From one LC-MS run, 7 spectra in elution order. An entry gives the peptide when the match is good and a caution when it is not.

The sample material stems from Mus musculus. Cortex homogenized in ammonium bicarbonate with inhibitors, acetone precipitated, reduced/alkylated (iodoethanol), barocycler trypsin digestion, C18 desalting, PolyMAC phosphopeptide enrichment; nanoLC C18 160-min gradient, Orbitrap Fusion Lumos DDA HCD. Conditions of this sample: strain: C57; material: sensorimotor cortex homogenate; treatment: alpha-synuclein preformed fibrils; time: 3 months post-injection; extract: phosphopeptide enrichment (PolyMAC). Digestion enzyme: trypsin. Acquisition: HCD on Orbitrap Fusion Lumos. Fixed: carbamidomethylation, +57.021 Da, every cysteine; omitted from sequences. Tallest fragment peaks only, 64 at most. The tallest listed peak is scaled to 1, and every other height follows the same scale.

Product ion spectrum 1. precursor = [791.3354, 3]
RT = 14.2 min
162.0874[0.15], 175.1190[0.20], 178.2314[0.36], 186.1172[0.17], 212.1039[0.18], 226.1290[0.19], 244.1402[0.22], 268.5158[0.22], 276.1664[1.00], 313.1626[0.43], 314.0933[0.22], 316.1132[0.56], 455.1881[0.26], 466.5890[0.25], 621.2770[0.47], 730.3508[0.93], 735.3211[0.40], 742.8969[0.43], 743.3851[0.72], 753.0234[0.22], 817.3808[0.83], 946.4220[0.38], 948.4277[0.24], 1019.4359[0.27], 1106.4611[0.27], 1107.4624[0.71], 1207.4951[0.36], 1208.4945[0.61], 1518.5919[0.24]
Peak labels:
mz,ion
175.1190,y(1)+ +R
276.1664,y(2)+ +T
730.3508,y(6)+
817.3808,y(7)+ +S
946.4220,y(8)+ +E
1106.4611,y(9)+ +C
1207.4951,y(10)+ +T
244.1402,b(2)+ +RS
621.2770,b(5)+ +S(+79.97)PI
735.3211,b(6)+ +N
226.1290,b(2)-H2O+
313.1626,b(3)-H3PO4+
1019.4359,b(9)-H2O+
212.1039,PN internal
455.1881,PNQD internal
Candidate: RSS(+79.97)PINSQSQTCESPNQDTR, probability 0.85; else RS(+79.97)SPINSQSQTCESPNQDTR, probability 0.15
The doubt is over which residue is modified.

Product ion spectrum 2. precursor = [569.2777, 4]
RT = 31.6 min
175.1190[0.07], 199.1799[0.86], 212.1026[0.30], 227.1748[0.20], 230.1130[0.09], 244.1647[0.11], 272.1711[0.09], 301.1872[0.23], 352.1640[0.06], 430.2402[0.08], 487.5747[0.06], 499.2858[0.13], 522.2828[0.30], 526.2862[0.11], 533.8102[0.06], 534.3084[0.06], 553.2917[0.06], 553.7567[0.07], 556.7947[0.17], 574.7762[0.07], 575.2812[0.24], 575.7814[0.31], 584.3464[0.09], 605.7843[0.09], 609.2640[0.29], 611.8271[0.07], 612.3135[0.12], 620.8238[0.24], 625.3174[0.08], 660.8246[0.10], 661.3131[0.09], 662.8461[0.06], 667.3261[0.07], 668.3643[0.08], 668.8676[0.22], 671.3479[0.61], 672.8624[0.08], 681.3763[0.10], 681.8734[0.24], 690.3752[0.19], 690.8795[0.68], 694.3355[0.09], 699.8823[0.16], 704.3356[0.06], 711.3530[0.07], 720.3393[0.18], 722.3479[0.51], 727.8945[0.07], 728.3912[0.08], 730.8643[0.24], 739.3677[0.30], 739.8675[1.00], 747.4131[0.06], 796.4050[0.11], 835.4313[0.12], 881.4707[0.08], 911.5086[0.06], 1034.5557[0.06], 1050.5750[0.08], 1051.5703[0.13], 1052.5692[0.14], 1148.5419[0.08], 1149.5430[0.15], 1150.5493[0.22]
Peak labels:
mz,ion
175.1190,y(1)+ +R
272.1711,y(2)+ +P
430.2402,y(4)+ +AS
522.2828,y(10)++
605.7843,y(11)++ +S(+79.97)
720.3393,y(13)++ +TQ
352.1640,b(3)+ +VDH
609.2640,b(6)+ +GAE
722.3479,b(7)+ +I
835.4313,b(8)+ +I
556.7947,y(11)-H3PO4++
620.8238,y(12)-H3PO4++
671.3479,y(13)-H3PO4++
727.8945,y(14)-H3PO4++
704.3356,b(7)-H2O+
728.3912,y(14)-H3PO4++ 13C
Candidate: VDHGAEIITQS(+79.97)PSRSSVASPR, probability 0.95

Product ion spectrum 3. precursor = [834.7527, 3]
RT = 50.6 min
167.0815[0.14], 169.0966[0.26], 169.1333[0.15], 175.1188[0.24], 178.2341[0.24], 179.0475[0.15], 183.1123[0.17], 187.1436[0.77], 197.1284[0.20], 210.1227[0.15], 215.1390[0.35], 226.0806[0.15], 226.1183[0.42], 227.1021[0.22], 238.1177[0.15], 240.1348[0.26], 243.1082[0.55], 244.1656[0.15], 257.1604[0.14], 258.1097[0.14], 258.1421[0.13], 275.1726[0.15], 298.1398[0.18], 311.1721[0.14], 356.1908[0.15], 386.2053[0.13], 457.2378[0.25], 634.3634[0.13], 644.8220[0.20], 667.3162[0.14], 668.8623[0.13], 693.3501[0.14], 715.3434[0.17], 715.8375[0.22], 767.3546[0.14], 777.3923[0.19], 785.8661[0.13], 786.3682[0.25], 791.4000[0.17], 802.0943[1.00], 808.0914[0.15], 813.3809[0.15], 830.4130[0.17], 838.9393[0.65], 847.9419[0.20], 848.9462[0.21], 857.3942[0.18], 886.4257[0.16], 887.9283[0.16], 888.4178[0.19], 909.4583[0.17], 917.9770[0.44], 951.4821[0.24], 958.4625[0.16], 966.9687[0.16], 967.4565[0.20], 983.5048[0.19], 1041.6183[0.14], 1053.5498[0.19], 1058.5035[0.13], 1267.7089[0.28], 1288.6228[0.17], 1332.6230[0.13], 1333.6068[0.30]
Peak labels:
mz,ion
275.1726,y(2)+ +QK
1041.6183,y(8)+
1267.7089,y(10)+ +PE
634.3634,y(10)++
887.9283,y(14)++
966.9687,y(16)++ +GT
215.1390,b(2)+ +TL
457.2378,b(4)+ +NQ
257.1604,y(2)-H2O+
258.1421,y(2)-NH3+
386.2053,y(3)-NH3+
668.8623,y(11)-H3PO4++
838.9393,y(14)-H3PO4++
917.9770,y(16)-H3PO4++
958.4625,y(16)-NH3++
197.1284,b(2)-H2O+
311.1721,b(3)-H2O+
857.3942,b(15)-NH3++
187.1436,a(2)+
802.0943,precursor-H3PO4+++
356.1908,LNQ internal
Candidate: TLNQLGTPQDS(+79.97)PELRQQLQQK, probability 0.90

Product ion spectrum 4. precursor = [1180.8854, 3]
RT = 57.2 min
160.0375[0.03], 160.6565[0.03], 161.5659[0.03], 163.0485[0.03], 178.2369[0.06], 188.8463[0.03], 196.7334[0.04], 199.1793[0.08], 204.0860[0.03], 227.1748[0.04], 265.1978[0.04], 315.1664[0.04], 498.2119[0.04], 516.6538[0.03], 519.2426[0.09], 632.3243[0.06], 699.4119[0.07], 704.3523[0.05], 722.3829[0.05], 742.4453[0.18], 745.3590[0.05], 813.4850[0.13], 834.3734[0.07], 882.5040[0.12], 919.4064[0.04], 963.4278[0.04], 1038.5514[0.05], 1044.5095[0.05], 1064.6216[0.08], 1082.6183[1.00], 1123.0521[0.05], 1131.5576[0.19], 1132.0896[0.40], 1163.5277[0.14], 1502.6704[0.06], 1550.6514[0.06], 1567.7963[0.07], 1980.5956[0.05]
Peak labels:
mz,ion
519.2426,y(5)+
632.3243,y(6)+ +L
834.3734,y(8)+ +SD
963.4278,y(9)+ +E
227.1748,b(2)+ +LI
699.4119,b(7)+
1038.5514,b(10)+ +PNQ
1567.7963,b(16)+
315.1664,y(3)-H2O+
1550.6514,y(15)-H3PO4+
1502.6704,b(29)-H2O++
199.1793,a(2)+
Candidate: LIAASSRPNQAGSEGQLVLSSS(+79.97)QSEESDLGEEGK, probability 0.25; else LIAASSRPNQAGSEGQLVLSSSQS(+79.97)EESDLGEEGK, probability 0.25; else LIAASSRPNQAGSEGQLVLSS(+79.97)SQSEESDLGEEGK, probability 0.20; else LIAASSRPNQAGSEGQLVLS(+79.97)SSQSEESDLGEEGK, probability 0.20; else none of these, probability 0.10
The doubt is over which residue is modified.

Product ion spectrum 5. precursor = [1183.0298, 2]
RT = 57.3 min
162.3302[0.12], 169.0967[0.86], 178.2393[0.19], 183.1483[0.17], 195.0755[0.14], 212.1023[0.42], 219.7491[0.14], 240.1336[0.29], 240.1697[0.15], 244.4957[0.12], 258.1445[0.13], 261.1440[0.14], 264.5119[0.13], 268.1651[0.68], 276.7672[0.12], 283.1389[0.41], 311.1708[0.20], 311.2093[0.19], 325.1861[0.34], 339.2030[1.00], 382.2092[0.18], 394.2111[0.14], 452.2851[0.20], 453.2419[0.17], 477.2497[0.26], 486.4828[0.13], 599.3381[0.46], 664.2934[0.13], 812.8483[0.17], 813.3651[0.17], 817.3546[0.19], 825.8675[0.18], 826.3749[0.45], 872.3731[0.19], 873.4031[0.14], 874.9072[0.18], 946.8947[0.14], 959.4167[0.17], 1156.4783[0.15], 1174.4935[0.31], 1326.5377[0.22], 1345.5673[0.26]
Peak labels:
mz,ion
261.1440,y(2)+ +LE
599.3381,y(6)+
258.1445,b(2)+ +EK
872.3731,b(9)+
1174.4935,b(13)+
240.1336,b(2)-H2O+
1156.4783,b(13)-H2O+
Candidate: EKEAAGGNDSSGATS(+79.97)PINPAVALE, probability 0.80; else EKEAAGGNDSSGAT(+79.97)SPINPAVALE, probability 0.10
The doubt is over which residue is modified.

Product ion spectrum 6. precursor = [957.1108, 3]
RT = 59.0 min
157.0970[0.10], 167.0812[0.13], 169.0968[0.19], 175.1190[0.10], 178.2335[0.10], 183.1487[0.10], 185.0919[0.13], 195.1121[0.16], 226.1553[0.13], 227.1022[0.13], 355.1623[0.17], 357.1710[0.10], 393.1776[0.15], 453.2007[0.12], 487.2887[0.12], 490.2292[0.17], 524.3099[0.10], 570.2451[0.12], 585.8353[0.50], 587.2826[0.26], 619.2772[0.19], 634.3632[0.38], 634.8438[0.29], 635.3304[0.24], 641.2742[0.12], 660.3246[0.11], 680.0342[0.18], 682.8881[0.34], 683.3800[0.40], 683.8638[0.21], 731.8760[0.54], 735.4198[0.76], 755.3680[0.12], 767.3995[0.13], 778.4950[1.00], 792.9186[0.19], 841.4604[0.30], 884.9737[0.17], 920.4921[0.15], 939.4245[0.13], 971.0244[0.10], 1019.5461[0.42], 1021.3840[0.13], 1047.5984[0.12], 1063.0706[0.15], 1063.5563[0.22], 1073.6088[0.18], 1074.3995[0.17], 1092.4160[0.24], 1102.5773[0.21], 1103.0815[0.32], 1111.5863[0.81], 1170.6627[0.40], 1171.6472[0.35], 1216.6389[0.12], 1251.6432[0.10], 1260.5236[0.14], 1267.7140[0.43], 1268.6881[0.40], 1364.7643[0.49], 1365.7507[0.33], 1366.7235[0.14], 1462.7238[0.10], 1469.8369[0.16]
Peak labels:
mz,ion
778.4950,y(7)+
731.8760,y(13)++
1021.3840,b(14)+
1092.4160,b(15)+ +A
1260.5236,b(17)+ +PA
226.1553,y(2)-H2O+
1073.6088,y(10)-H3PO4+
1170.6627,y(11)-H3PO4+
585.8353,y(11)-H3PO4++
1267.7140,y(12)-H3PO4+
634.3632,y(12)-H3PO4++
1364.7643,y(13)-H3PO4+
682.8881,y(13)-H3PO4++
1074.3995,b(15)-H2O+
Candidate: SGDSSGSGSGGGGAAPAFPPPPES(+79.97)PPALRPK, probability 0.90

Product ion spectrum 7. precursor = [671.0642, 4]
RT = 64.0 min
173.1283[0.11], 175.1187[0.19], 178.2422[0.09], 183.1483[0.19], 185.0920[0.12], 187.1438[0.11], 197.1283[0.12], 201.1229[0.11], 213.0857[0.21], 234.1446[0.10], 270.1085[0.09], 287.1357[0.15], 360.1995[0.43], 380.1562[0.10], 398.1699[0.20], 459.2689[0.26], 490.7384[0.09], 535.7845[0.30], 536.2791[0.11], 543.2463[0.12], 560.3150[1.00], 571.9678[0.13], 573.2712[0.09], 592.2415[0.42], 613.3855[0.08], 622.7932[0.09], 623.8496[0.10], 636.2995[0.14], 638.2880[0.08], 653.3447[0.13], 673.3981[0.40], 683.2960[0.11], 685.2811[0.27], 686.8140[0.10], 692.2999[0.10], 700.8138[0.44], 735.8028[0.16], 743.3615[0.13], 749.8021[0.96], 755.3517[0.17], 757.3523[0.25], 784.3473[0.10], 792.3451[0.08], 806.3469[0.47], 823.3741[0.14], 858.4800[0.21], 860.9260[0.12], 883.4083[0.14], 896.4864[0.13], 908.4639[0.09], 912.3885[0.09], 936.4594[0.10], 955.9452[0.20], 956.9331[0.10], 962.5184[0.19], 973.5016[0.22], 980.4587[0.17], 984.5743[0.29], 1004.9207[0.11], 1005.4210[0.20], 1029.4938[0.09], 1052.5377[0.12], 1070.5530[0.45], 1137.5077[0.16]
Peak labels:
mz,ion
175.1187,y(1)+ +R
360.1995,y(3)+ +GQ
459.2689,y(4)+ +V
560.3150,y(5)+ +T
673.3981,y(6)+ +I
858.4800,y(8)+ +GQ
973.5016,y(9)+ +D
1070.5530,y(10)+ +P
535.7845,y(10)++
592.2415,b(10)++
685.2811,b(11)++ +W
749.8021,b(12)++ +E
806.3469,b(13)++ +I
912.3885,b(15)++ +PD
1004.9207,b(17)++ +GQ
1052.5377,y(10)-H2O+
197.1283,b(2)-H3PO4+
543.2463,b(10)-H3PO4++
636.2995,b(11)-H3PO4++
700.8138,b(12)-H3PO4++
757.3523,b(13)-H3PO4++
955.9452,b(17)-H3PO4++
173.1283,TV-CO internal
185.0920,PD-CO internal
201.1229,TV internal
213.0857,PD internal
270.1085,PDG internal
398.1699,PDGQ internal
1005.4210,b(17)++ 13C
Candidate: T(+79.97)LGRRDSSDDWEIPDGQITVGQR, probability 0.45; else TLGRRDSS(+79.97)DDWEIPDGQITVGQR, probability 0.30; else TLGRRDS(+79.97)SDDWEIPDGQITVGQR, probability 0.25
The doubt is over which residue is modified.